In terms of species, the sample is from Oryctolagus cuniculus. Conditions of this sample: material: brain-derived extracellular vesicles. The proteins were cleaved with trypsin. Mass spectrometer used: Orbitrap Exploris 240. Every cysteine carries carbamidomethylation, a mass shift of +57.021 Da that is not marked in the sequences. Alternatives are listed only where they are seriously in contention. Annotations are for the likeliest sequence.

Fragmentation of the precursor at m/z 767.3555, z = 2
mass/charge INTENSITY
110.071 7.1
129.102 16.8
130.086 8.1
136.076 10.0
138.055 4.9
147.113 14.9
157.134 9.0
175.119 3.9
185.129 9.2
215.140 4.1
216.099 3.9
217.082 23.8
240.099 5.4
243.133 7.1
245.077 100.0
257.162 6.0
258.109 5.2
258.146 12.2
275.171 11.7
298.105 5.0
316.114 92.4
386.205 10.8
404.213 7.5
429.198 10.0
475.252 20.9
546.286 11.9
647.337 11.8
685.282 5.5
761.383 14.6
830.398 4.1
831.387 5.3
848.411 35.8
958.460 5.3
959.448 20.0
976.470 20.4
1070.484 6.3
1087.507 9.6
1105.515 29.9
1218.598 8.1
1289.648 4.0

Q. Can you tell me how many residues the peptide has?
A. It has 14 residues.

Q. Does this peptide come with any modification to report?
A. Modifications to report: none.

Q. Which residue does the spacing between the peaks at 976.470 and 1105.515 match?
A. Taking the difference yields 129.045, in agreement with glutamate (E), residue mass 129.043.

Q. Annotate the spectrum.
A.
m/z 147.11: y1
m/z 275.17: y2
m/z 404.21: y3
m/z 475.25: y4
m/z 546.29: y5
m/z 647.34: y6
m/z 761.38: y7
m/z 848.41: y8
m/z 976.47: y9
m/z 1105.52: y10
m/z 1218.60: y11
m/z 245.08: b2
m/z 316.11: b3
m/z 429.20: b4
m/z 129.10: y1-18
m/z 130.09: y1-17
m/z 257.16: y2-18
m/z 258.15: y2-17
m/z 386.21: y3-18
m/z 830.40: y8-18
m/z 831.39: y8-17
m/z 958.46: y9-18
m/z 959.45: y9-17
m/z 1087.51: y10-18
m/z 298.11: b3-18
m/z 217.08: a2
m/z 157.13: int. AL-28
m/z 185.13: int. AL
m/z 215.14: int. LE-28
m/z 216.10: int. QS
m/z 240.10: int. EQ-18
m/z 243.13: int. LE
m/z 258.11: int. EQ

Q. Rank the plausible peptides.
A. DEALEQSNTAAEQK (confidence 99%)

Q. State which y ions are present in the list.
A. y1, y2, y3, y4, y5, y6, y7, y8, y9, y10 and y11.

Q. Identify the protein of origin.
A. Microtubule associated protein 1A (MAP1A, G1SNP7), residues 1551 to 1564.